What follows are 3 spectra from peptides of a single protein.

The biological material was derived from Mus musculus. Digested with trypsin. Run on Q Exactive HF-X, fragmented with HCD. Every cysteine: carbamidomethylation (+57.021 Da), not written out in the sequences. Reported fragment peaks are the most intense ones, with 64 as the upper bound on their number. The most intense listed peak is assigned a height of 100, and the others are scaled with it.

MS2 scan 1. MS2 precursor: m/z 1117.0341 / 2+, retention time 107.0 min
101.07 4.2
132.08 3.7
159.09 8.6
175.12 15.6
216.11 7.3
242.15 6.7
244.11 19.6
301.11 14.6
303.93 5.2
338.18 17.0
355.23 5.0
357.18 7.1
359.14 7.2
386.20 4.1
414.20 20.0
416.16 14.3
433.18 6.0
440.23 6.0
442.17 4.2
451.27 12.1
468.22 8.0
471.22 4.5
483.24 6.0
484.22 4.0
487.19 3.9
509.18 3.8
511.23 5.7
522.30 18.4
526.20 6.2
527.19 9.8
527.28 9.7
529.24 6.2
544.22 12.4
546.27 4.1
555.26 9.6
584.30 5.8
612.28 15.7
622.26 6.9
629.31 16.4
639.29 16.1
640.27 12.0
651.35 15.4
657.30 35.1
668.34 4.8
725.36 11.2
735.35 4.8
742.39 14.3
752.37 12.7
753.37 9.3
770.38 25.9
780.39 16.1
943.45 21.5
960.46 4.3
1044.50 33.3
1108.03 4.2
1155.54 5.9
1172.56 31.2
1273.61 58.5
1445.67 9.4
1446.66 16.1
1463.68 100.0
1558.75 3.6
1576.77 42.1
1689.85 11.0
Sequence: GWGDQLIW(kyn)TQTYEEALYR
ID confidence: 90%
Ion assignments:
101.07 4.2 (imm(Q))
132.08 3.7 (?)
159.09 8.6 (imm(W))
175.12 15.6 (y1)
216.11 7.3 (a2)
242.15 6.7 (int. QL)
244.11 19.6 (b2)
301.11 14.6 (int. GDQ)
303.93 5.2 (?)
338.18 17.0 (y2)
355.23 5.0 (int. QLI)
357.18 7.1 (int. DQL)
359.14 7.2 (int. WGD)
386.20 4.1 (?)
414.20 20.0 (int. GDQL)
416.16 14.3 (b4)
433.18 6.0 (?)
440.23 6.0 (?)
442.17 4.2 (?)
451.27 12.1 (y3)
468.22 8.0 (?)
471.22 4.5 (?)
483.24 6.0 (?)
484.22 4.0 (?)
487.19 3.9 (int. WGDQ)
509.18 3.8 (?)
511.23 5.7 (?)
522.30 18.4 (y4)
526.20 6.2 (b5-H2O)
527.19 9.8 (b5-NH3)
527.28 9.7 (?)
529.24 6.2 (?)
544.22 12.4 (b5)
546.27 4.1 (?)
555.26 9.6 (?)
584.30 5.8 (?)
612.28 15.7 (?)
622.26 6.9 (?)
629.31 16.4 (a6)
639.29 16.1 (b6-H2O)
640.27 12.0 (b6-NH3)
651.35 15.4 (y5)
657.30 35.1 (b6)
668.34 4.8 (?)
725.36 11.2 (?)
735.35 4.8 (?)
742.39 14.3 (a7)
752.37 12.7 (b7-H2O)
753.37 9.3 (?)
770.38 25.9 (b7)
780.39 16.1 (y6)
943.45 21.5 (y7)
960.46 4.3 (b8)
1044.50 33.3 (y8)
1108.03 4.2 (parent-H2O^2)
1155.54 5.9 (y9-NH3)
1172.56 31.2 (y9)
1273.61 58.5 (y10)
1445.67 9.4 (y11-H2O)
1446.66 16.1 (y11-NH3)
1463.68 100.0 (y11)
1558.75 3.6 (y12-H2O)
1576.77 42.1 (y12)
1689.85 11.0 (y13)

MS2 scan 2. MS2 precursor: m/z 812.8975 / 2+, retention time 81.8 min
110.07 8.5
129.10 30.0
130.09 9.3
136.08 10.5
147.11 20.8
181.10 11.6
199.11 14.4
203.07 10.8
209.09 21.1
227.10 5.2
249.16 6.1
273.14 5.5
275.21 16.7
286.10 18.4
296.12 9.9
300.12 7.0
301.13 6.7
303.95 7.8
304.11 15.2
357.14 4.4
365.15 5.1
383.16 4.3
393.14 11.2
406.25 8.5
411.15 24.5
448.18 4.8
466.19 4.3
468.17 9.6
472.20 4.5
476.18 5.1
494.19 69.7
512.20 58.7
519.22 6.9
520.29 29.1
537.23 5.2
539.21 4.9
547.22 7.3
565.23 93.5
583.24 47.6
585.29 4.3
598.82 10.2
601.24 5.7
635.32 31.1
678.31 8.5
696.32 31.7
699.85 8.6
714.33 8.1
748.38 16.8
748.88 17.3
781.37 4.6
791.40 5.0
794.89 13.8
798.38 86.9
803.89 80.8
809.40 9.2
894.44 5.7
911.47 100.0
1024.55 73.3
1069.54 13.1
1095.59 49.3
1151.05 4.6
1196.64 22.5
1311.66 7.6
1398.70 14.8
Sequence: EPSDTALLYDNMKK
ID confidence: 99%
Ion assignments:
110.07 8.5 (?)
129.10 30.0 (y1-H2O)
130.09 9.3 (y1-NH3)
136.08 10.5 (imm(Y))
147.11 20.8 (y1)
181.10 11.6 (?)
199.11 14.4 (a2)
203.07 10.8 (int. SD)
209.09 21.1 (b2-H2O)
227.10 5.2 (b2)
249.16 6.1 (?)
273.14 5.5 (?)
275.21 16.7 (y2)
286.10 18.4 (int. SDT-H2O)
296.12 9.9 (b3-H2O)
300.12 7.0 (int. PSD)
301.13 6.7 (?)
303.95 7.8 (?)
304.11 15.2 (int. SDT)
357.14 4.4 (?)
365.15 5.1 (?)
383.16 4.3 (?)
393.14 11.2 (int. YDN)
406.25 8.5 (y3)
411.15 24.5 (b4-H2O)
448.18 4.8 (?)
466.19 4.3 (?)
468.17 9.6 (?)
472.20 4.5 (?)
476.18 5.1 (?)
494.19 69.7 (?)
512.20 58.7 (b5-H2O)
519.22 6.9 (?)
520.29 29.1 (y4)
537.23 5.2 (?)
539.21 4.9 (?)
547.22 7.3 (?)
565.23 93.5 (?)
583.24 47.6 (b6-H2O)
585.29 4.3 (int. PSDTAL)
598.82 10.2 (y10^2)
601.24 5.7 (?)
635.32 31.1 (y5)
678.31 8.5 (?)
696.32 31.7 (b7-H2O)
699.85 8.6 (y12^2)
714.33 8.1 (b7)
748.38 16.8 (y13^2)
748.88 17.3 (y13^2 M+1)
781.37 4.6 (?)
791.40 5.0 (?)
794.89 13.8 (?)
798.38 86.9 (y6)
803.89 80.8 (parent-H2O^2)
809.40 9.2 (b8-H2O)
894.44 5.7 (y7-NH3)
911.47 100.0 (y7)
1024.55 73.3 (y8)
1069.54 13.1 (?)
1095.59 49.3 (y9)
1151.05 4.6 (?)
1196.64 22.5 (y10)
1311.66 7.6 (y11)
1398.70 14.8 (y12)

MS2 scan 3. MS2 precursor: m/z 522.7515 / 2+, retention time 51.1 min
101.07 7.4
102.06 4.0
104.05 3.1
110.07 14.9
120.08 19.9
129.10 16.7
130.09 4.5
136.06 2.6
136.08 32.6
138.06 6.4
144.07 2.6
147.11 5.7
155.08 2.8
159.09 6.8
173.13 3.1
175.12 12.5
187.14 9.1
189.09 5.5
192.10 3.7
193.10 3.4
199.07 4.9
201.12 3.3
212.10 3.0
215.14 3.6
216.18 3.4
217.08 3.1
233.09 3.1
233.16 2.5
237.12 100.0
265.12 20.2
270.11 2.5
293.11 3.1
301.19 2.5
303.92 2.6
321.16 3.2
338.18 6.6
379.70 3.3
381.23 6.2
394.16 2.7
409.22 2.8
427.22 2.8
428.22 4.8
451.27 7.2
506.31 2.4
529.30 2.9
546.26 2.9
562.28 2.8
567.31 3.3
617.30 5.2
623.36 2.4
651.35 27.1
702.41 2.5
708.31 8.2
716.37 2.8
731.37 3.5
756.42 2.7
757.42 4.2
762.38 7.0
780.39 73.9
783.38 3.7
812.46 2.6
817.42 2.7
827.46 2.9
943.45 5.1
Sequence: TYEEALYR
ID confidence: 99%
Ion assignments:
101.07 7.4 (?)
102.06 4.0 (imm(E))
104.05 3.1 (?)
110.07 14.9 (?)
120.08 19.9 (?)
129.10 16.7 (?)
130.09 4.5 (?)
136.06 2.6 (?)
136.08 32.6 (imm(Y))
138.06 6.4 (?)
144.07 2.6 (?)
147.11 5.7 (?)
155.08 2.8 (?)
159.09 6.8 (?)
173.13 3.1 (?)
175.12 12.5 (y1)
187.14 9.1 (?)
189.09 5.5 (?)
192.10 3.7 (?)
193.10 3.4 (?)
199.07 4.9 (?)
201.12 3.3 (?)
212.10 3.0 (?)
215.14 3.6 (?)
216.18 3.4 (?)
217.08 3.1 (?)
233.09 3.1 (?)
233.16 2.5 (?)
237.12 100.0 (a2)
265.12 20.2 (b2)
270.11 2.5 (?)
293.11 3.1 (int. YE)
301.19 2.5 (?)
303.92 2.6 (?)
321.16 3.2 (y2-NH3)
338.18 6.6 (y2)
379.70 3.3 (?)
381.23 6.2 (?)
394.16 2.7 (b3)
409.22 2.8 (?)
427.22 2.8 (?)
428.22 4.8 (?)
451.27 7.2 (y3)
506.31 2.4 (?)
529.30 2.9 (?)
546.26 2.9 (?)
562.28 2.8 (?)
567.31 3.3 (?)
617.30 5.2 (?)
623.36 2.4 (?)
651.35 27.1 (y5)
702.41 2.5 (?)
708.31 8.2 (?)
716.37 2.8 (?)
731.37 3.5 (?)
756.42 2.7 (?)
757.42 4.2 (?)
762.38 7.0 (y6-H2O)
780.39 73.9 (y6)
783.38 3.7 (?)
812.46 2.6 (?)
817.42 2.7 (?)
827.46 2.9 (?)
943.45 5.1 (y7)

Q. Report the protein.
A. Anterior gradient protein 2 homolog (Agr2, O88312).

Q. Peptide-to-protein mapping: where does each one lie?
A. GWGDQLIWTQTYEEALYR (47-64), TYEEALYR (57-64), EPSDTALLYDNMKK (153-166).

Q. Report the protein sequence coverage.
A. 32 of 175 residues; coverage 18%.